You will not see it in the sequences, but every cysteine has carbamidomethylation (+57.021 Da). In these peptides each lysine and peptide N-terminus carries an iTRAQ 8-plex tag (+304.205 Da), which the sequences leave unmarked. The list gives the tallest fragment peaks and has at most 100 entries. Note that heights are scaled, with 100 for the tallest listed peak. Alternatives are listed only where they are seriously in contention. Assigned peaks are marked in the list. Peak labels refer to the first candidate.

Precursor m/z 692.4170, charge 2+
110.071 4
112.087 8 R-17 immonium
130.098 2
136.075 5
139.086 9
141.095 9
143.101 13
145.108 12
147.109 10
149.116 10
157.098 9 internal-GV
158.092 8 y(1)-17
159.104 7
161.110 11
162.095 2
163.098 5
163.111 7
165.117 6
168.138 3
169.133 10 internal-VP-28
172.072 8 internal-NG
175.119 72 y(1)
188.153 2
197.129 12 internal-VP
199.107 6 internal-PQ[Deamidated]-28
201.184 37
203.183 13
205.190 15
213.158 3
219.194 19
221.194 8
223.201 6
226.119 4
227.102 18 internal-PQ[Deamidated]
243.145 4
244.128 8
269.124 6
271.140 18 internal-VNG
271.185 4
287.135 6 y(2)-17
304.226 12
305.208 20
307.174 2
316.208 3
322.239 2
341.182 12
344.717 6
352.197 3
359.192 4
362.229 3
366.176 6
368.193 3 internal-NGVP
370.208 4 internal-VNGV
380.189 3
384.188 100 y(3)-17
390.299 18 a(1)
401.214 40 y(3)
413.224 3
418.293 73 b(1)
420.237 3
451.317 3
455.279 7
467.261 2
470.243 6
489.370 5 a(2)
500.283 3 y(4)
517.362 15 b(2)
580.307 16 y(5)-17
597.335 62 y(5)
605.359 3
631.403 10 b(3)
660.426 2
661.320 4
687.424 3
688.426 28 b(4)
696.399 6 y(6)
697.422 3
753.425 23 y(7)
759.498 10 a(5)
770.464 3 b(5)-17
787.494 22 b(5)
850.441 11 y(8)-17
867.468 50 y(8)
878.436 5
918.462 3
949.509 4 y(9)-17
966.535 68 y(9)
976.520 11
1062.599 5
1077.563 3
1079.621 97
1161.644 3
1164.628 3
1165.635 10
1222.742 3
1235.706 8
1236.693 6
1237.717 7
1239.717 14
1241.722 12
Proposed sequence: LVNGVPVPQ[Deamidated]R (very high)
Elemental formula: C55[13C]7H106N17[15N]O17
Theoretical neutral mass: 1382.8189 Da
Mass error: +0.4 ppm
Explained intensity: 58%
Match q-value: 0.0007
From protein: S-adenosylmethionine synthase (PHATRDRAFT_bd913, B7S466)
Taxon: Phaeodactylum tricornutum
Order not shown by the fragments: P8-Q9

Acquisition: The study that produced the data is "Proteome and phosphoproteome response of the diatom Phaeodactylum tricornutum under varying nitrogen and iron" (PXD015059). The sample was obtained from Phaeodactylum tricornutum. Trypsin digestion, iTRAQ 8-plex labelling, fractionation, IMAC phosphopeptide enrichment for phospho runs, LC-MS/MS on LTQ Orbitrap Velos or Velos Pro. Sample conditions: material: cells. The protease used was trypsin. Mass spectrometer: LTQ Orbitrap Velos.